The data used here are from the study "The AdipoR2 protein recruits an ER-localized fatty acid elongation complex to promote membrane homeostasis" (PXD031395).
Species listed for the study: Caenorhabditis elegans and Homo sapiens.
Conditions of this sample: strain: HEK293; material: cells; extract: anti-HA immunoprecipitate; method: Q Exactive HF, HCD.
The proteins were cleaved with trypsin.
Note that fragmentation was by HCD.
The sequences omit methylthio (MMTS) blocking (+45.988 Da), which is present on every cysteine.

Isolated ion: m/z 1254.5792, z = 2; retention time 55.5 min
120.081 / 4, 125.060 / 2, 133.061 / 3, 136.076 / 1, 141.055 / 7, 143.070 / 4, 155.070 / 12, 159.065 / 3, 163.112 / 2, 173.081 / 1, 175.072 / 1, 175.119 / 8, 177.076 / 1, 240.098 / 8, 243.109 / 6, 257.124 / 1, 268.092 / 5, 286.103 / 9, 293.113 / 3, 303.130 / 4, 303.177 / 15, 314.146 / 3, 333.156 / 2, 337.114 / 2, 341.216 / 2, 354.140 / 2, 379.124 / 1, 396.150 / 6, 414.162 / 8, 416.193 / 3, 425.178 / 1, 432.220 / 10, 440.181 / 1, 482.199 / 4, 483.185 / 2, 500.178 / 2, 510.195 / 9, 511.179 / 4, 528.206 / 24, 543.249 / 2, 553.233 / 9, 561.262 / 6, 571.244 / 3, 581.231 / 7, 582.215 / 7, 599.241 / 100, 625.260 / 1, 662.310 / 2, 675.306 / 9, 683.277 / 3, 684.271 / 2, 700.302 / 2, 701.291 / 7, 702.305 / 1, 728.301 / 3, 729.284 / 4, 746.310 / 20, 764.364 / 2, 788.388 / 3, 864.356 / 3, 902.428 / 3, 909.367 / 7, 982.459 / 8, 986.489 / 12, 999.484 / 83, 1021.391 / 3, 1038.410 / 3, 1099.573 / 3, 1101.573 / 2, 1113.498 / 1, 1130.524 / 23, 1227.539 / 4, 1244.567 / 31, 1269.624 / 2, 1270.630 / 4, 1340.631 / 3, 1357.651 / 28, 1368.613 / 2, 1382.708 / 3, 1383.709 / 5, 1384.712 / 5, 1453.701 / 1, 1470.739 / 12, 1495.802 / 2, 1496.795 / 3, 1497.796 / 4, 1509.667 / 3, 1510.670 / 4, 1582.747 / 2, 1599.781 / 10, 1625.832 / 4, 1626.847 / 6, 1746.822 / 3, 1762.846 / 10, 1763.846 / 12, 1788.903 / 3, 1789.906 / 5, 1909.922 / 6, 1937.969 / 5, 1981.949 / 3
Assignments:
y1 175.119
y2 303.177
y3 432.220
y4 561.262
y5 675.306
y6 788.388
y7 902.428
y8 999.484
y9 1130.524
y10 1244.567
y11 1357.651
y12 1470.739
y13 1599.781
y14 1762.846
y15 1909.922
b2 286.103
b3 414.162
b4 528.206
b5 599.241
b6 746.310
b7 909.367
b8 1038.410
b12 1509.667
y4-H2O 543.249
y8-NH3 982.459
y9-NH3 1113.498
y10-NH3 1227.539
y11-NH3 1340.631
y12-NH3 1453.701
y13-NH3 1582.747
b2-H2O 268.092
b3-H2O 396.150
b4-H2O 510.195
b4-NH3 511.179
b5-H2O 581.231
b5-NH3 582.215
b6-H2O 728.301
b6-NH3 729.284
b8-NH3 1021.391
a5 571.244
internal QN 243.109
internal QQ 257.124
internal YE 293.113
internal QNA 314.146
internal NAF 333.156
internal ILN 341.216
internal FYE 440.181
imm F 120.081
imm Y 136.076
b12 isotope 1510.670
y14 isotope 1763.846
Call: (fo)-EQQNAFYEILNMPNLNEEQR - 85%
Mass error: +2.1 ppm; Cleavages seen: 18 of 19; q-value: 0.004; Species: Staphylococcus aureus